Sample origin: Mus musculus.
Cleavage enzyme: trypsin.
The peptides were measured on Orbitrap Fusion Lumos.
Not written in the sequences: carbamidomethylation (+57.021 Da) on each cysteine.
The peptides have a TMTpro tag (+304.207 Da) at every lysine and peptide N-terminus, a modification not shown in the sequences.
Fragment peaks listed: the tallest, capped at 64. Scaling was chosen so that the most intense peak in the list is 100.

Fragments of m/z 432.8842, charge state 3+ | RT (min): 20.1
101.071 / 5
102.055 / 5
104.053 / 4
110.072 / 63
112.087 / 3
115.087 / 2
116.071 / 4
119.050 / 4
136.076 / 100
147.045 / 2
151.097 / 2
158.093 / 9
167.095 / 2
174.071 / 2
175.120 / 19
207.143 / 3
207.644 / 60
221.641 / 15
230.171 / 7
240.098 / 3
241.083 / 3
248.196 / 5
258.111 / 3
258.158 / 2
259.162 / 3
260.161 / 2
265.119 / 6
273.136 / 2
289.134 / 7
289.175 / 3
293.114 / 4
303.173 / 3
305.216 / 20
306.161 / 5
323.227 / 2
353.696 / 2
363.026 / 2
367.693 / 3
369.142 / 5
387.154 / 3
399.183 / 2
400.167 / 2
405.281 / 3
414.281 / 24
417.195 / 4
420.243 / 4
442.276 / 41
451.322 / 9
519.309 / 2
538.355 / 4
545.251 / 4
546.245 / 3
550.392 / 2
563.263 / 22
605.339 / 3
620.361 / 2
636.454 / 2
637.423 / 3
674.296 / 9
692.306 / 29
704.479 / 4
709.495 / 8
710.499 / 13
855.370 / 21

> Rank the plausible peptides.
HYEEQMR
Conf.: firm

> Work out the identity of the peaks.
y1	175.12
y2	306.16
y4	563.26
y5	692.31
y6	855.37
b1	442.28
b1^2	221.64
b2	605.34
b2^2	303.17
b3^2	367.69
y1-NH3	158.09
y2-NH3	289.13
y3-NH3	417.20
y4-H2O	545.25
y5-H2O	674.30
a1	414.28
internal EQ-H2O	240.10
internal EQ	258.11
internal YE-CO	265.12
internal YE	293.11
internal EEQ-H2O	369.14
internal EEQ	387.15
Imm-Q	101.07
Imm-E	102.06
Imm-M	104.05
Imm-H	110.07
Imm-R-NH3	112.09
Imm-Y	136.08
cleaved tag	305.22

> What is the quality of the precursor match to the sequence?
Referenced to the computed m/z of 432.8824, the error is +4.2 ppm.

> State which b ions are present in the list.
b1, b2 and b3.

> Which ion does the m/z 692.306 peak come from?
m/z: 692.306 | Ion: y5 | Description: the last 5 residues (EEQMR), charge 1+

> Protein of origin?
Traf2 and NCK-interacting protein kinase (Tnik, P83510), residues 426 to 432.